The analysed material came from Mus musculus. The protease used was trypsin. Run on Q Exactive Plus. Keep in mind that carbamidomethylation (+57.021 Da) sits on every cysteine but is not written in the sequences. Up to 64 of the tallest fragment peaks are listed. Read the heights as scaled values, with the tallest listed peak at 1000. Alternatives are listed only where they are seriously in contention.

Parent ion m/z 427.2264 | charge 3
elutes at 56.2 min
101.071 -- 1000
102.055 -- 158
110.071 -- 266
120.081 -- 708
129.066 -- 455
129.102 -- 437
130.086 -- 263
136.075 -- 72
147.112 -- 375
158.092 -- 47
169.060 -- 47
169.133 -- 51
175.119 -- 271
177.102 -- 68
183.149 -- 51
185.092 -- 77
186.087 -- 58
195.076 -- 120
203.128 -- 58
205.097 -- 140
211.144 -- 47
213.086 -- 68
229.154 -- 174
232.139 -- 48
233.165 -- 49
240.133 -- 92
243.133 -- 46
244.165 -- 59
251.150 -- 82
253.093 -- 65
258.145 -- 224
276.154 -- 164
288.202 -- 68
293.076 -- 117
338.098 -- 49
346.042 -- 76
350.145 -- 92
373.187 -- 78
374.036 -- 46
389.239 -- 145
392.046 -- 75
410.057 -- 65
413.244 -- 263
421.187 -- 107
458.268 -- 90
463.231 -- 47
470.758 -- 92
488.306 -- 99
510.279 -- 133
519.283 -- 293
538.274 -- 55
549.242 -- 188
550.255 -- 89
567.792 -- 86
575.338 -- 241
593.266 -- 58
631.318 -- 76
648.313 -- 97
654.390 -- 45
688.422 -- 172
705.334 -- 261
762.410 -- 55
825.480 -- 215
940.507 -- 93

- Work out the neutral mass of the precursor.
  Evaluating 3 × (m/z − 1.00728) gives 1278.657 Da.

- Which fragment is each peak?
  147.112 (y1), 276.154 (y2), 389.239 (y3), 488.306 (y4), 575.338 (y5), 688.422 (y6), 825.480 (y7), 413.244 (y7^2+), 940.507 (y8), 470.758 (y8^2+), 519.283 (y9^2+), 129.066 (b2), 705.334 (b7), 129.102 (y1-H2O), 130.086 (y1-NH3), 258.145 (y2-H2O), 510.279 (y9-H2O^2+), 567.792 (y10-NH3^2+), 101.071 (a2), 158.092 (int. AN-CO), 185.092 (int. PD-CO), 186.087 (int. AN), 213.086 (int. PD), 243.133 (int. LE), 251.150 (int. HL), 253.093 (int. DH), 350.145 (int. PDH), 463.231 (int. PDHL), 102.055 (imm E), 110.071 (imm H)

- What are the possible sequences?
  - GANPDHLSVLEK - 99%

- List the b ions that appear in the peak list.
  b2 and b7.

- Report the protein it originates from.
  Ankyrin repeat and SAM domain-containing protein 6 (Anks6, Q6GQX6), residues 239 to 250.